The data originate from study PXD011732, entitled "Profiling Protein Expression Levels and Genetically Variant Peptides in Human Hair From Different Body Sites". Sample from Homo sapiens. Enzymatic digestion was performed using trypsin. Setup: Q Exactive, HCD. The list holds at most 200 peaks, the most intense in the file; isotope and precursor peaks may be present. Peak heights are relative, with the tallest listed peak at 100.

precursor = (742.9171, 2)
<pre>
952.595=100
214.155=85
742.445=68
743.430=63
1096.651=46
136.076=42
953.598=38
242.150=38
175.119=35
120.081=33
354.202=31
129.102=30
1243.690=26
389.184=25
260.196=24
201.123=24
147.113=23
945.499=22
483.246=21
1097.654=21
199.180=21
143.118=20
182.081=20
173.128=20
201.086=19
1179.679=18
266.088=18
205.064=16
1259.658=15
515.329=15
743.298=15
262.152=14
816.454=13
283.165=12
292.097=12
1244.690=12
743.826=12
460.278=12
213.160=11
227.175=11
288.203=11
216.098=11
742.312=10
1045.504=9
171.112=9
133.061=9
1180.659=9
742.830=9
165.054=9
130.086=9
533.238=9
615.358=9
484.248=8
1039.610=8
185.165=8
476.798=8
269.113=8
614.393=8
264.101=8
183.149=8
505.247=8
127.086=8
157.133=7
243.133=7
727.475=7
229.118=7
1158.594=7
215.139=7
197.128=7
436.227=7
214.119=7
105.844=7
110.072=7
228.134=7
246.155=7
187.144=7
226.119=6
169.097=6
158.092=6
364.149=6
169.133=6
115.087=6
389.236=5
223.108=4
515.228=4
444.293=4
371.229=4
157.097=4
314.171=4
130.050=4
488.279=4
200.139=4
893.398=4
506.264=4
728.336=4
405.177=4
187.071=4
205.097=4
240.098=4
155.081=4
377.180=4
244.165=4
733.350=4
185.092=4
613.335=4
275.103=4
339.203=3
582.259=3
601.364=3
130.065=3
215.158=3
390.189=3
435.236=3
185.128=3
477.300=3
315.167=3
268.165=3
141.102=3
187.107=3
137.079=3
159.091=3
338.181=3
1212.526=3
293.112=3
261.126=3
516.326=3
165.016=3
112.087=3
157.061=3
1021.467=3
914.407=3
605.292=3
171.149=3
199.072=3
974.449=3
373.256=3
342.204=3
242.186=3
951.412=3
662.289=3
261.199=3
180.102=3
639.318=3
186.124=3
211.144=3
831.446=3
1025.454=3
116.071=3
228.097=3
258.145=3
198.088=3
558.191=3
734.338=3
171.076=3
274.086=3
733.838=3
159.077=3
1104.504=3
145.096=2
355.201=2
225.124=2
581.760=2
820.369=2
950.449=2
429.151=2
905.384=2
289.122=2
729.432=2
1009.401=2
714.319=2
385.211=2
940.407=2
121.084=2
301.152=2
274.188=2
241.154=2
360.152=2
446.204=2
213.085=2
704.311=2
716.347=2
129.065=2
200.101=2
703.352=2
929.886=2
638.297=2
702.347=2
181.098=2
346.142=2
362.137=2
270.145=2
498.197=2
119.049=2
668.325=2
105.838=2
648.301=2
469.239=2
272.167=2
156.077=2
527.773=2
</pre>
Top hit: [+57.0215]-ALM[+15.9949]GSPQLVAAVVR
Probability: 65%
Also possible: something else - 35%
Neutral mass: 1483.820 Da
Assigned peaks: 112.087 -> immonium R-NH3; 129.065 -> b1; 158.092 -> y1-NH3; 175.119 -> y1; 214.155 -> a2; 215.158 -> a2 iso1; 242.150 -> b2; 274.086 -> internal M[+15.9949]GS-H2O; 274.188 -> y2; 292.097 -> internal M[+15.9949]GS; 339.203 -> internal PQL; 373.256 -> y3; 389.184 -> b3; 390.189 -> b3 iso1; 405.177 -> internal LM[+15.9949]GS; 444.293 -> y4; 446.204 -> b4; 469.239 -> b5-CH4SO; 476.798 -> y9^2; 477.300 -> y9^2 iso1; 515.228 -> b5-H2O; 515.329 -> y5; 533.238 -> b5; 613.335 -> y12-H2O^2; 614.393 -> y6; 727.475 -> y7; 952.595 -> y9; 953.598 -> y9 iso1; 1039.610 -> y10; 1096.651 -> y11; 1097.654 -> y11 iso1; 1179.679 -> y12-CH4SO; 1243.690 -> y12; 1244.690 -> y12 iso1